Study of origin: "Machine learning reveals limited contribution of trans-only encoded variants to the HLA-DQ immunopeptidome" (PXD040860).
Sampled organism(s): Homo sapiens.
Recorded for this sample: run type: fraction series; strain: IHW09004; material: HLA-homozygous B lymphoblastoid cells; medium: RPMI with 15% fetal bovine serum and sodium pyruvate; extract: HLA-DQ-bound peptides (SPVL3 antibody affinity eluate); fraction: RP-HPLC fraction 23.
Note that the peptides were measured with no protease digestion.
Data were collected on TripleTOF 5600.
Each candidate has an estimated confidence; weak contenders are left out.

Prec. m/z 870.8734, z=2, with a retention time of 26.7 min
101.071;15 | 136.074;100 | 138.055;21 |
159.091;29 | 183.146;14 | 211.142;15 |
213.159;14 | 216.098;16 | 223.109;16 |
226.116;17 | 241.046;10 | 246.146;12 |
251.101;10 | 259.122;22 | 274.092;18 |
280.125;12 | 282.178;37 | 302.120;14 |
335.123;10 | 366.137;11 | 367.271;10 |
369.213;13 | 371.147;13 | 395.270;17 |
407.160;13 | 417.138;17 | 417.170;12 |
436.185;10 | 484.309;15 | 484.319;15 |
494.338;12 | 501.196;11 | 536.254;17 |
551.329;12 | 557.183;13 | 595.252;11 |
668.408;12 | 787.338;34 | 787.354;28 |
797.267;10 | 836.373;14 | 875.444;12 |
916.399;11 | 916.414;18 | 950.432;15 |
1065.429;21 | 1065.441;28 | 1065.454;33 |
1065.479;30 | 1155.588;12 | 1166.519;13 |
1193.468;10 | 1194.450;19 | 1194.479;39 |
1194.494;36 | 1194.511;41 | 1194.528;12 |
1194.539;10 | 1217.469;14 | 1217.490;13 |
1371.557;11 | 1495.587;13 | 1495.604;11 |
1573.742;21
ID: YDTRNWNDEWDNL, high, 99%
Modifications: none; Molecular formula: C76H101N21O27; Precursor error: +8.4 ppm; Intensity explained: 24%; Bonds covered: 6 of 12; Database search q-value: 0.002; Source protein: Tumor necrosis factor alpha-induced protein 3 (TNFAIP3, P21580); Position in protein: 159-171; Organism: Homo sapiens; Precursor neutral mass: 1739.732 Da; Order not shown by the fragments: Y1-R4, N5-W6, W10-D11, N12-L13
Assignments: immonium Y at 136.074 | immonium W at 159.091 | y(2)+ at 246.146 | a(2)+ at 251.101 | b(4)+ at 536.254 | b(6)+ at 836.373 | b(7)+ at 950.432 | b(8)+ at 1065.441 | b(9)+ at 1194.479 | b(11)+ at 1495.587